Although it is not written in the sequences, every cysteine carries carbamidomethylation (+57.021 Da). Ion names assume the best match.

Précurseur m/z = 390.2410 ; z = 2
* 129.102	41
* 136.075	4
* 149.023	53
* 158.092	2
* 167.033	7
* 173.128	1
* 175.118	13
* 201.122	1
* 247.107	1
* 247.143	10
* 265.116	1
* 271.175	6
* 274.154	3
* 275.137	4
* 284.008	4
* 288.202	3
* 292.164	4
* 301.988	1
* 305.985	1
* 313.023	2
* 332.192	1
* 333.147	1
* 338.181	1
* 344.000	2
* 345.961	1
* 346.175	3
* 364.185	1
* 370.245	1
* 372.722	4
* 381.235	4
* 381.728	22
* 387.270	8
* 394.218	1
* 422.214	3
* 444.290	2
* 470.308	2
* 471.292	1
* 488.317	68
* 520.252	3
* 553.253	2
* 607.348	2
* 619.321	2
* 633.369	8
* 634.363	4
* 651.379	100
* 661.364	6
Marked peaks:
- y_1, 175.118
- y_2, 288.202
- y_3, 387.270
- y_4, 488.317
- y_5, 651.379
- b_2, 292.164
- y_1-NH3, 158.092
- y_2-NH3, 271.175
- y_3-NH3, 370.245
- y_4-H2O, 470.308
- y_4-NH3, 471.292
- y_5-H2O, 633.369
- b_2-H2O, 274.154
- b_2-NH3, 275.137
- parent-H2O++, 381.235
- parent-NH3++, 381.728
- internal TV-CO, 173.128
- internal TV, 201.122
- internal YT-H2O, 247.107
- internal YT, 265.116
- internal YTV-H2O, 346.175
- internal YTV, 364.185
- imm Y, 136.075
Interpretation: KYTVLR (near certain)
PTMs: none
Formula: C36H62N10O9
Matched intensity: 63%
From protein: Ras association domain-containing protein 2 (RASSF2, P50749)
Location: 304-309
Residues whose order the peaks leave open: none

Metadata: This sample is of Homo sapiens origin. Digestion of the proteins employed trypsin. The method of fragmentation was HCD.